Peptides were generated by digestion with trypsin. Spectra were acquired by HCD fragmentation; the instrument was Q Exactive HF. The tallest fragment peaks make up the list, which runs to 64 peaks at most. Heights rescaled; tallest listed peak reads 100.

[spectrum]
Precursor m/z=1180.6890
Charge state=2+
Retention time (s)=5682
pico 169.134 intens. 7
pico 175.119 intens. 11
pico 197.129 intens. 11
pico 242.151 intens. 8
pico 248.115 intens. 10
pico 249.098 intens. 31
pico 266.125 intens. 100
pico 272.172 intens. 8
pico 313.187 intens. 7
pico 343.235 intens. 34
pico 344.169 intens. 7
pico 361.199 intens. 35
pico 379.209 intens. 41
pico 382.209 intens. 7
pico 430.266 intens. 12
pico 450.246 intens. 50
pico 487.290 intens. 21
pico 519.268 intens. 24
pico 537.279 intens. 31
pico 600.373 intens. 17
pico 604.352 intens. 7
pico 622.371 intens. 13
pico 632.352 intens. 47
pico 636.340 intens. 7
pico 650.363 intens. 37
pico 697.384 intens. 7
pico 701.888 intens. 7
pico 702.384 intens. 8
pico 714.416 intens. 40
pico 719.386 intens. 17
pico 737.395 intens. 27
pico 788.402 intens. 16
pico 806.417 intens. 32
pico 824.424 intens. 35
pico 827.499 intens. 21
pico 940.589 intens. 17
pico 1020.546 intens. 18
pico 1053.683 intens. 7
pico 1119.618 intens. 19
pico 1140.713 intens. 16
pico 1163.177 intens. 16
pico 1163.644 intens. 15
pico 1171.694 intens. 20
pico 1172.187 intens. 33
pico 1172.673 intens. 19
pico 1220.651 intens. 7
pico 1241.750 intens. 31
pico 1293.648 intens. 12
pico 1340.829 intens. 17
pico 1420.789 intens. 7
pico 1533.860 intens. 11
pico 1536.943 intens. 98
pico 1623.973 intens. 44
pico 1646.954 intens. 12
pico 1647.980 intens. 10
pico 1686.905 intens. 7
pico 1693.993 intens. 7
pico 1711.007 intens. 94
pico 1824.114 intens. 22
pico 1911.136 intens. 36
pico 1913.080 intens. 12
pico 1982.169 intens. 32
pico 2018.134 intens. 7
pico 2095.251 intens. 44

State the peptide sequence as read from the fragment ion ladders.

The uncharged mass of the precursor at m/z 1180.6890 (2+) is 2359.363 Da.

y-ion ladder, read starting at the C-terminus, from H2O plus a proton (19.018):
y 343.235: +324.217 = an unassigned stretch
y 430.266: +87.031 = S
y 487.290: +57.024 = G
y 600.373: +113.083 = L/I
y 714.416: +114.043 = N
y 827.499: +113.083 = L/I
y 940.589: +113.090 = L/I
y 1053.683: +113.094 = L/I
y 1140.713: +87.030 = S
y 1241.750: +101.037 = T
y 1340.829: +99.079 = V
y 1536.943: +196.114 = a gap, perhaps P + V
y 1623.973: +87.030 = S
y 1711.007: +87.034 = S
y 1911.136: +200.129 = a gap, perhaps L/I + S, or T + V
y 1982.169: +71.033 = A
y 2095.251: +113.082 = L/I
From the final y ion to the full peptide (MH+): 265.12 = a gap, perhaps H + Q

b series, reading in from the N-terminus, initial value a proton (1.007):
b2 266.125: +265.118 = a gap, perhaps H + Q
b3 379.209: +113.084 = L/I
b4 450.246: +71.037 = A
b5 537.279: +87.033 = S
b6 650.363: +113.084 = L/I
b7 737.395: +87.032 = S
b8 824.424: +87.029 = S
b10 1020.546: +196.122 = a gap, perhaps P + V
b11 1119.618: +99.072 = V
b12 1220.651: +101.033 = T
b 1533.860: +313.209 = an unassigned stretch
b 1646.954: +113.094 = L/I
b 2018.134: +371.180 = an unassigned stretch
Gap from the last b ion to MH+ - H2O: 324.23 = an unassigned stretch

Result: (265.118 Da)LASLSS(196.122 Da)VTSLLLNLGS(324.217 Da), incomplete where a mass is shown. Leu and Ile weigh the same, so both are written L.

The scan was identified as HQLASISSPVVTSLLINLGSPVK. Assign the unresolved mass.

Gap 265.118 -> HQ (265.117)
Gap 196.122 -> PV (196.121)
Gap 324.217 -> PVK (324.216)
The whole peptide comes to 2359.347 Da, against 2359.363 measured.

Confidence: 0.99
Labelled peaks: 343.235 (y3 +PVK), 430.266 (y4 +S), 487.290 (y5 +G), 600.373 (y6 +L), 714.416 (y7 +N), 827.499 (y8 +I), 940.589 (y9 +L), 1053.683 (y10 +L), 1140.713 (y11 +S), 1241.750 (y12 +T), 1340.829 (y13 +V), 1536.943 (y15 +PV), 1623.973 (y16 +S), 1711.007 (y17 +S), 1824.114 (y18 +I), 1911.136 (y19 +S), 1982.169 (y20 +A), 2095.251 (y21 +L), 266.125 (b2 +HQ), 379.209 (b3 +L), 450.246 (b4 +A), 537.279 (b5 +S), 650.363 (b6 +I), 737.395 (b7 +S), 824.424 (b8 +S), 1020.546 (b10 +PV), 1119.618 (b11 +V), 1220.651 (b12 +T), 1420.789 (b14 +SL), 1533.860 (b15 +L), 1646.954 (b16 +I), 2018.134 (b20), 697.384 (y7-17), 1693.993 (y17-17), 248.115 (b2-18), 249.098 (b2-17), 361.199 (b3-18), 519.268 (b5-18), 632.352 (b6-18), 719.386 (b7-18), 806.417 (b8-18), 701.888 (b14-18^2), 702.384 (b14-17^2), 1913.080 (b19-18), 622.371 (a6), 1171.694 (precursor-18^2), 1172.187 (precursor-17^2), 169.134 (PV-28 internal), 197.129 (PV internal), 242.151 (QL internal), 313.187 (QLA internal)